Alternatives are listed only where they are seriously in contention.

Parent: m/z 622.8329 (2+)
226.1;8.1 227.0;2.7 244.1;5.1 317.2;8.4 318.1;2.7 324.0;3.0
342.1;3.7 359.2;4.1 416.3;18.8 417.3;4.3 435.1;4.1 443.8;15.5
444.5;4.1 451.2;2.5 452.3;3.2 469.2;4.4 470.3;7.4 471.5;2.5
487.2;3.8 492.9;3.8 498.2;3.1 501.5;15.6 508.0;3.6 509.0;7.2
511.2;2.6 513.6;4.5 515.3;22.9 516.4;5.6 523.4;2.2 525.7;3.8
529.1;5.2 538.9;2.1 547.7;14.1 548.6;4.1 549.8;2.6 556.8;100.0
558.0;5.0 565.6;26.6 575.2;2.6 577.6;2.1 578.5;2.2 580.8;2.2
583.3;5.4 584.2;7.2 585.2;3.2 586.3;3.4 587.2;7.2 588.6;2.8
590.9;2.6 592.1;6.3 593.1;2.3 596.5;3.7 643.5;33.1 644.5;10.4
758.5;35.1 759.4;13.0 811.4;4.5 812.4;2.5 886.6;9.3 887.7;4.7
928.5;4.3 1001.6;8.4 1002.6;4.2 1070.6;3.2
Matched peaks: {"y3 +AAR": 317.2, "y4 +V": 416.3, "y5 +V": 515.3, "y6 +K": 643.5, "y7 +D": 758.5, "y8 +K": 886.6, "y8++": 443.8, "y9 +D": 1001.6, "y9++": 501.5, "y10++ +Q": 565.6, "b2 +DQ": 244.1, "b3 +D": 359.2, "b4 +K": 487.2, "b8": 928.5, "b10 +AA": 1070.6, "b2-H2O": 226.1, "b3-NH3": 342.1, "b4-H2O": 469.2, "b4-NH3": 470.3, "b5-H2O": 584.2, "b7-H2O": 811.4, "y4 13C": 417.3, "b4-NH3 13C": 471.5, "y5 13C": 516.4, "y6 13C": 644.5, "y7 13C": 759.4, "y8 13C": 887.7, "y9 13C": 1002.6}
Ranked matches:
1. DQDKDKVVAAR - 0.99
Monoisotopic mass: 1243.6521 Da; Mass error: -0.7 ppm; Share of listed intensity explained: 56%; Species: Schizosaccharomyces pombe; Order not shown by the fragments: none

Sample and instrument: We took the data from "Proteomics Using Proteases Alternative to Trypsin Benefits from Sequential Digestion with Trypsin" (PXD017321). Sample: Schizosaccharomyces pombe OY26. Conditions of this sample: strain: oy26; material: whole cell lysate; extract: in-gel digest with AspN. The protease here was Asp-N. Spectra were acquired by CID fragmentation; the instrument was LTQ Orbitrap Elite. Fragment masses are of low resolution, good to about 0.5 m/z.